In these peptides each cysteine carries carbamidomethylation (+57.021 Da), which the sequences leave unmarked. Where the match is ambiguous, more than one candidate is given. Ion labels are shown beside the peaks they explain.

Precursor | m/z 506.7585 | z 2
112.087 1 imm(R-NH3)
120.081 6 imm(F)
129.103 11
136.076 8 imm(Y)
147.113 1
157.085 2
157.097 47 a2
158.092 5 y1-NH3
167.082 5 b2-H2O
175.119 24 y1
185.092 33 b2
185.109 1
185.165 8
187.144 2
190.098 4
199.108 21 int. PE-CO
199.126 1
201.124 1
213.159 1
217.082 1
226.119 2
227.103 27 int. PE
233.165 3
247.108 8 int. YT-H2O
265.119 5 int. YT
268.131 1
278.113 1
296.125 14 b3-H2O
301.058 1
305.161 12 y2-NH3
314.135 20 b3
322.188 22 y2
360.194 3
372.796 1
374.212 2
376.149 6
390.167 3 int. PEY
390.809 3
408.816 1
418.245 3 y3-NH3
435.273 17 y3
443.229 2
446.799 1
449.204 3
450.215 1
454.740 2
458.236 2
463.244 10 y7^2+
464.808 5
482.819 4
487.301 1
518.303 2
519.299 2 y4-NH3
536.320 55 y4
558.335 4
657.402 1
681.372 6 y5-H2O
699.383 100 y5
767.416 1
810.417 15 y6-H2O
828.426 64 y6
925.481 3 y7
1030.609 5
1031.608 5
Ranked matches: {"SPEYTLFR": 0.99}
Monoisotopic mass: 1011.5025 Da
Intensity explained: 85%
Bonds covered: 7 of 7
Protein: Basal cell adhesion molecule (BCAM, P50895)
Taxon: Homo sapiens
Order not fixed by the main ion series: none

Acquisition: The material is from Homo sapiens. Precursor fragmentation: HCD.